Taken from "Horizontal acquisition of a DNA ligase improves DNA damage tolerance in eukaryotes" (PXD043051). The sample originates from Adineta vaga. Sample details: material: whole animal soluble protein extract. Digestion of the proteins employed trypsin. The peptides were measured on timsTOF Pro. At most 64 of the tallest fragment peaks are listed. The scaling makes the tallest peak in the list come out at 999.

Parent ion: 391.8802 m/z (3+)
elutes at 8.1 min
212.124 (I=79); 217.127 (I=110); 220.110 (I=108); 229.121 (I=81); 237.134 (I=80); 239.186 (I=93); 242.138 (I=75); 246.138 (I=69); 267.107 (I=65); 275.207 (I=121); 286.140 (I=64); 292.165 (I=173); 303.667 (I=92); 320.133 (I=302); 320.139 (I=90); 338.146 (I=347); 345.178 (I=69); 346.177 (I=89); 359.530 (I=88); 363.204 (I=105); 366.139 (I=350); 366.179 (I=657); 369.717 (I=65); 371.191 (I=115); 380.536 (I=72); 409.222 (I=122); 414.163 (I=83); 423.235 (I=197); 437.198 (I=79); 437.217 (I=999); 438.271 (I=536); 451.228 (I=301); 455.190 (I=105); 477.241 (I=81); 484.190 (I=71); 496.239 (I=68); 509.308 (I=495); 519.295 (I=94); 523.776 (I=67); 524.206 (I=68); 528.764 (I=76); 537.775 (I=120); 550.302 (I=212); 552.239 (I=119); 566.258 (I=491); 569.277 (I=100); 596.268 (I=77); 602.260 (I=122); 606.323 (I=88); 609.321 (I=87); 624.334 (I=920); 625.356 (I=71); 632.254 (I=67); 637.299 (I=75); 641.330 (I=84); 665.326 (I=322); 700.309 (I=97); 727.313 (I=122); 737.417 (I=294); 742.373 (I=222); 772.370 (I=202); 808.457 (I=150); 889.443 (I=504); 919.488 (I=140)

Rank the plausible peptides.
VHEALDAYKK, 99%

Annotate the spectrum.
[(275.207, "y2"), (438.271, "y3"), (509.308, "y4"), (624.334, "y5"), (737.417, "y6"), (808.457, "y7"), (537.775, "y9++"), (237.134, "b2"), (366.179, "b3"), (437.217, "b4"), (550.302, "b5"), (665.326, "b6"), (606.323, "y5-H2O"), (303.667, "y5-H2O++"), (919.488, "y8-H2O"), (409.222, "a4"), (267.107, "int(HE)"), (292.165, "int(YK)"), (320.133, "int(HEA-H2O)"), (338.146, "int(HEA)"), (363.204, "int(AYK)"), (371.191, "int(ALDA)"), (451.228, "int(HEAL)")]